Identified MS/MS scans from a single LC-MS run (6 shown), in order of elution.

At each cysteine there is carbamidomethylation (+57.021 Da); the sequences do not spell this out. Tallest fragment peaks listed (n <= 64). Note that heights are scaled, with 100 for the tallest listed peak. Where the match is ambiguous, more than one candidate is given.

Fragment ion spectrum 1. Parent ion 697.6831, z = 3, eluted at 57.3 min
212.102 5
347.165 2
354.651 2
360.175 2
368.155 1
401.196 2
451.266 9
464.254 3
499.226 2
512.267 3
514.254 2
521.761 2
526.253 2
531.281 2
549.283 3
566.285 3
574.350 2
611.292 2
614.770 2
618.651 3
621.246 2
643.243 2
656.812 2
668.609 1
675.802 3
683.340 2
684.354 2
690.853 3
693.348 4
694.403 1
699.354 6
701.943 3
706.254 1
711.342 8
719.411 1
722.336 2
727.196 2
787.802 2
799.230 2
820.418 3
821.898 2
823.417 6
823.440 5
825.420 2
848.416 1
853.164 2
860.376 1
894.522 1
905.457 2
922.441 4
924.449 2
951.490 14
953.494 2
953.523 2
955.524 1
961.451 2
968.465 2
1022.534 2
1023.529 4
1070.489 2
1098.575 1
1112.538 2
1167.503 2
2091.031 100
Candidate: RDLYYPNFAQEKDYLR
ID confidence: 0.90
Also possible: none
PTMs: none | Formula: C96H139N25O28 | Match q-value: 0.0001
Explained peaks: 451.266 = y3; 566.285 = y4; 823.440 = y6; 951.490 = y7; 1022.534 = y8; 690.853 = y11++; 711.342 = b5; 922.441 = b7; 693.348 = b5-H2O; 347.165 = b5-H2O++; 526.253 = b8-H2O++; 2091.031 = precursor

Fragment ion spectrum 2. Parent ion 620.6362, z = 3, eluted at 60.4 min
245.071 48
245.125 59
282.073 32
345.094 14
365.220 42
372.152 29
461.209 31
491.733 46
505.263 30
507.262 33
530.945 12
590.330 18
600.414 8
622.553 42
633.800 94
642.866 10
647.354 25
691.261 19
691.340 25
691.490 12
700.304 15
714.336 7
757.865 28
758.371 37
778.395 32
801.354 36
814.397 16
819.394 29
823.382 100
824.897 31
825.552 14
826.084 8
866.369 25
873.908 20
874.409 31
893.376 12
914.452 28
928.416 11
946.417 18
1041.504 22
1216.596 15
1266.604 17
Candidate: LTMTFPMKYEDTPSAK
ID confidence: 0.90
Also possible: none
PTMs: none | Formula: C83H130N18O26S2 | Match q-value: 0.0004
Explained peaks: 1266.604 = y11; 633.800 = y11++; 757.865 = y13++; 823.382 = y14++; 873.908 = y15++; 691.340 = b6; 758.371 = y13++ iso1; 874.409 = y15++ iso1

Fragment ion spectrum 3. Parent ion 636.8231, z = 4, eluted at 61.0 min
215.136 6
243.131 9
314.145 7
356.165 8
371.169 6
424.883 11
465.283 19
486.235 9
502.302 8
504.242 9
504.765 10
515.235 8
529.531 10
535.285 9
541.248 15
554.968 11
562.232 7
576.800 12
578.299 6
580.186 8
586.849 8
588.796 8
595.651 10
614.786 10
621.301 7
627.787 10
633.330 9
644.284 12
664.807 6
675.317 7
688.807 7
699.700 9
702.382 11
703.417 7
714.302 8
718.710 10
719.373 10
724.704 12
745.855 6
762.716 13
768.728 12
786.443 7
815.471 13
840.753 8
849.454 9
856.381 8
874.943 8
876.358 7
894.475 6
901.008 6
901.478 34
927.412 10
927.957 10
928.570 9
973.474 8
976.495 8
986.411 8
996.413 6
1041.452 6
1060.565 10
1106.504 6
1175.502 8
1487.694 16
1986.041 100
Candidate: EIMGQGQQTYTHLELLAEAQKR
ID confidence: 0.90
Also possible: none
PTMs: none | Formula: C109H178N32O36S | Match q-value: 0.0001
Explained peaks: 502.302 = y4; 702.382 = y6; 815.471 = y7; 928.570 = y8; 786.443 = y13++; 1986.041 = y17; 243.131 = b2; 1487.694 = b13; 356.165 = b3-H2O; 541.248 = b5-H2O; 215.136 = a2; 314.145 = internal-QGQ; 371.169 = internal-GQGQ

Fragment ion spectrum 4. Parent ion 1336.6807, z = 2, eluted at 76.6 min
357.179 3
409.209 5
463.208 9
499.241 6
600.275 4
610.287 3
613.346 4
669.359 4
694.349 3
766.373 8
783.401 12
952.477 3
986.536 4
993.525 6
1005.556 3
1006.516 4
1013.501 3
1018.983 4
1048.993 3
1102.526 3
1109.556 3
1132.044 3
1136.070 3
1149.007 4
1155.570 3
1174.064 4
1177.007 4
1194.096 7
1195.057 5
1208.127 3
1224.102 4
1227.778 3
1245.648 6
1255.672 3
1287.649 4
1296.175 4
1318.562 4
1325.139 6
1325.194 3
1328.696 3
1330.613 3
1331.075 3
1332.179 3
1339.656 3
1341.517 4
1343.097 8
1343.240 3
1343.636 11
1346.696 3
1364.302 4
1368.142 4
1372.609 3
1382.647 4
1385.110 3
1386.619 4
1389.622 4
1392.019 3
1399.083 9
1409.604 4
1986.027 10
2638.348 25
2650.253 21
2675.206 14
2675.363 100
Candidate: LIGADAAGNPIYVGPDPVLTQFSDNK
ID confidence: 0.90
Also possible: none
PTMs: none | Formula: C120H186N30O39 | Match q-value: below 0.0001
Explained peaks: 610.287 = y5; 952.477 = y8; 669.359 = b8; 783.401 = b9; 1255.672 = b13; 766.373 = b9-NH3

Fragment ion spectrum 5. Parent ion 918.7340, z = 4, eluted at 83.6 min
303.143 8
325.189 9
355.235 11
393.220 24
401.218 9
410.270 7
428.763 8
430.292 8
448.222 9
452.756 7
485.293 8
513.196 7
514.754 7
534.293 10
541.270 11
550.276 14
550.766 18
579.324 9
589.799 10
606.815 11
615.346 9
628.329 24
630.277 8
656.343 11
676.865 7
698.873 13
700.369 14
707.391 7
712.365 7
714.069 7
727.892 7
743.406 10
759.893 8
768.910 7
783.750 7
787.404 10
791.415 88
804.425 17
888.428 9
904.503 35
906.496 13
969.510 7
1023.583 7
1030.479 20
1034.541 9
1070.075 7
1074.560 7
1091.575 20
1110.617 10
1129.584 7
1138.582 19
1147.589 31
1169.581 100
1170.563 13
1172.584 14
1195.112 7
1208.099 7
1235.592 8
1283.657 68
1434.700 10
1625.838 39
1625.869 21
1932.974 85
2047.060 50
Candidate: AIEDRAPSSTAALLQTIPGFVVEASGGEIGNNLFAR
ID confidence: 0.90
Also possible: none
PTMs: none | Formula: C161H259N45O53 | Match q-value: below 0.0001
Explained peaks: 393.220 = y3; 791.415 = y7; 904.503 = y8; 452.756 = y8++; 1147.589 = y11; 1434.700 = y14; 2047.060 = y20; 1074.560 = y21++; 1138.582 = y22++; 1195.112 = y23++; 656.343 = b6; 514.754 = b10++; 550.276 = b11++; 1170.563 = b12; 1283.657 = b13; 698.873 = b14++; 1625.838 = b16; 1070.075 = b21++; 1129.584 = y11-H2O; 541.270 = b11-H2O++; 804.425 = b16-H2O++; 1110.617 = b22-H2O++; 355.235 = internal-LLQ; 401.218 = internal-PGFV

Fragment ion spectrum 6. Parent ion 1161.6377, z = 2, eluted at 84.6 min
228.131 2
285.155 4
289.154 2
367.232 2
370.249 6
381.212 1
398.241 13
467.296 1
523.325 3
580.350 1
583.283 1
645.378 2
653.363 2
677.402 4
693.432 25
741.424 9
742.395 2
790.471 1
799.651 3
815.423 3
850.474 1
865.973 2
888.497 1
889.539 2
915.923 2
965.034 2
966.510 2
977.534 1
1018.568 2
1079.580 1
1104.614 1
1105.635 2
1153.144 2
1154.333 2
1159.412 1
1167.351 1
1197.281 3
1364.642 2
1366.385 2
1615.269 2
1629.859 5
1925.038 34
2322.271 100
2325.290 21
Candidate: NLGIPVVPVEDITSFPEILGGR
ID confidence: 0.90
Also possible: none
PTMs: none | Formula: C106H172N26O32 | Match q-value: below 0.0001
Explained peaks: 741.424 = y7; 888.497 = y8; 1629.859 = y15; 815.423 = y15++; 1925.038 = y18; 1104.614 = y21++; 228.131 = b2; 285.155 = b3; 398.241 = b4; 693.432 = b7; 790.471 = b8; 889.539 = b9; 381.212 = b4-NH3; 1153.144 = precursor-NH3++; 2322.271 = precursor; 367.232 = internal-GIPV

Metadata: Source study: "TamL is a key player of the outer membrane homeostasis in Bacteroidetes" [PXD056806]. The sample under study is from Flavobacterium johnsoniae. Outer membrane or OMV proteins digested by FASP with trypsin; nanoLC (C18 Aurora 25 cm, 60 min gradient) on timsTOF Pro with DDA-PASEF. Enzyme used for proteolysis: trypsin. Instrument = timsTOF Pro.